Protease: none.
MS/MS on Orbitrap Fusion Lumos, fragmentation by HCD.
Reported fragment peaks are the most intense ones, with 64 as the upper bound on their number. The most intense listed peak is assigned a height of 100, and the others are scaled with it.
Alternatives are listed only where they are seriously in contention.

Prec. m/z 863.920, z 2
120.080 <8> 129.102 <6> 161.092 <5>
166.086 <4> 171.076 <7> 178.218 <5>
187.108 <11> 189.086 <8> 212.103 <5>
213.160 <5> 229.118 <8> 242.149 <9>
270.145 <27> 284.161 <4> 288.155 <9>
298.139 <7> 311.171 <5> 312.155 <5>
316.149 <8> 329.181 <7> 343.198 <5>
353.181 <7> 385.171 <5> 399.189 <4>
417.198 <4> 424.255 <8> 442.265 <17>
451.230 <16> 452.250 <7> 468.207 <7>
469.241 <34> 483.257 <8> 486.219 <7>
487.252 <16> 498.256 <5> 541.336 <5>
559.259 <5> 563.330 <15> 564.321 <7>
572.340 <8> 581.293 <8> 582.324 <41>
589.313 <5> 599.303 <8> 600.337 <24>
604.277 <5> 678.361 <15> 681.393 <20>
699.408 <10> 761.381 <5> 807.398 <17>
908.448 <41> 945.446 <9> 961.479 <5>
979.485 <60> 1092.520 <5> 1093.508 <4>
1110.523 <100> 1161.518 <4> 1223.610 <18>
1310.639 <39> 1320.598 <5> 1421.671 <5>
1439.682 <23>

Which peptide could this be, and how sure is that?
TSVESIMATEDRQLF (confidence 0.99)

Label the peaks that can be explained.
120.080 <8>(immonium F) 129.102 <6>(unknown) 161.092 <5>(a(2))
166.086 <4>(y(1)) 171.076 <7>(b(2)-H2O) 178.218 <5>(unknown)
187.108 <11>(internal SV) 189.086 <8>(b(2)) 212.103 <5>(unknown)
213.160 <5>(unknown) 229.118 <8>(internal VE) 242.149 <9>(internal QL)
270.145 <27>(b(3)-H2O) 284.161 <4>(unknown) 288.155 <9>(b(3))
298.139 <7>(internal SVE-H2O) 311.171 <5>(unknown) 312.155 <5>(unknown)
316.149 <8>(internal SVE) 329.181 <7>(unknown) 343.198 <5>(unknown)
353.181 <7>(unknown) 385.171 <5>(unknown) 399.189 <4>(b(4)-H2O)
417.198 <4>(b(4)) 424.255 <8>(unknown) 442.265 <17>(unknown)
451.230 <16>(unknown) 452.250 <7>(unknown) 468.207 <7>(unknown)
469.241 <34>(unknown) 483.257 <8>(unknown) 486.219 <7>(b(5)-H2O)
487.252 <16>(unknown) 498.256 <5>(unknown) 541.336 <5>(unknown)
559.259 <5>(unknown) 563.330 <15>(y(4)) 564.321 <7>(unknown)
572.340 <8>(unknown) 581.293 <8>(unknown) 582.324 <41>(unknown)
589.313 <5>(unknown) 599.303 <8>(b(6)-H2O) 600.337 <24>(unknown)
604.277 <5>(unknown) 678.361 <15>(y(5)) 681.393 <20>(unknown)
699.408 <10>(unknown) 761.381 <5>(unknown) 807.398 <17>(y(6))
908.448 <41>(y(7)) 945.446 <9>(unknown) 961.479 <5>(y(8)-H2O)
979.485 <60>(y(8)) 1092.520 <5>(y(9)-H2O) 1093.508 <4>(unknown)
1110.523 <100>(y(9)) 1161.518 <4>(unknown) 1223.610 <18>(y(10))
1310.639 <39>(y(11)) 1320.598 <5>(b(12)) 1421.671 <5>(y(12)-H2O)
1439.682 <23>(y(12))

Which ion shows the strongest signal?
m/z 1110.523, ion y(9), the last 9 residues (MATEDRQLF), charge 1+.

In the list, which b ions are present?
b2, b3, b4 and b12.

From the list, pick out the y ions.
y1, y4, y5, y6, y7, y8, y9, y10, y11 and y12.

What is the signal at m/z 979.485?
The annotation at m/z 979.485 is y(8), which stands for the last 8 residues (ATEDRQLF), charge 1+.